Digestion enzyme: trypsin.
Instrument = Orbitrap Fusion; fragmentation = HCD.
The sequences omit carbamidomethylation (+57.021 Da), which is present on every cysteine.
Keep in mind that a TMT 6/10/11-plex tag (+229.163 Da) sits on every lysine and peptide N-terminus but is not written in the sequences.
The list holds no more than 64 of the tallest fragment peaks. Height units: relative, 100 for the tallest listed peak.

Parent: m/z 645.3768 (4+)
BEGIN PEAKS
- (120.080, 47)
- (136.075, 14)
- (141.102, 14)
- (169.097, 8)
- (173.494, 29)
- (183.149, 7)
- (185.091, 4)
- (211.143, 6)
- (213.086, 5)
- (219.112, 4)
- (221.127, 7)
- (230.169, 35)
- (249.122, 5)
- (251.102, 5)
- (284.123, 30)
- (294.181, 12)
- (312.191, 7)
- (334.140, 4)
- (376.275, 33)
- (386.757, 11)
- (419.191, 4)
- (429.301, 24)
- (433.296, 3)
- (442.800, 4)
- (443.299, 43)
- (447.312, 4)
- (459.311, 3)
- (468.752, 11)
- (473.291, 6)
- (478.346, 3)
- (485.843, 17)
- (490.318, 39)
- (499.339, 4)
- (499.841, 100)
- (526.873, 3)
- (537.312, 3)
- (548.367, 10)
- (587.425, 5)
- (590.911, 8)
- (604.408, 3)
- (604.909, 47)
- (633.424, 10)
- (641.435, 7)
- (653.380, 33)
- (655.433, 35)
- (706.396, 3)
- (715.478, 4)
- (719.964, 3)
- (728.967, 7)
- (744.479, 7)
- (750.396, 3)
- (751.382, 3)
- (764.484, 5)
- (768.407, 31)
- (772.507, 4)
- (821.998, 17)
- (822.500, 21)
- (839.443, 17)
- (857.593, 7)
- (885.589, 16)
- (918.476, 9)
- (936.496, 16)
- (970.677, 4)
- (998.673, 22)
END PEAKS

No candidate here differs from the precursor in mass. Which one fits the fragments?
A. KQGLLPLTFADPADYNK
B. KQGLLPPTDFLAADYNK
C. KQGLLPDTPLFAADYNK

Candidate A.

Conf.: secure
Peak annotations: y1 = 376.28 | y2 = 490.32 | y3 = 653.38 | y4 = 768.41 | y5 = 839.44 | y6 = 936.50 | y6(2+) = 468.75 | b1 = 587.43 | b2 = 715.48 | b3 = 772.51 | b3(2+) = 386.76 | b4 = 885.59 | b4(2+) = 443.30 | b5 = 998.67 | b5(2+) = 499.84 | b6(2+) = 548.37 | b7(2+) = 604.91 | b8(2+) = 655.43 | b9(2+) = 728.97 | b10(2+) = 764.48 | b11(2+) = 822.00 | y2-17 = 473.29 | y4-18 = 750.40 | y4-17 = 751.38 | b9-18(2+) = 719.96 | a4 = 857.59 | a5 = 970.68 | internal PA-28 = 141.10 | internal PA = 169.10 | internal LP-28 = 183.15 | internal DP-28 = 185.09 | internal LP = 211.14 | internal DP = 213.09 | internal FA = 219.11 | internal TF-28 = 221.13 | internal TF = 249.12 | internal ADP = 284.12 | internal PLT-18 = 294.18 | internal PLT = 312.19 | internal FAD = 334.14 | immonium F = 120.08 | immonium Y = 136.08 | tag ion = 230.17 | b11(2+)+i = 822.50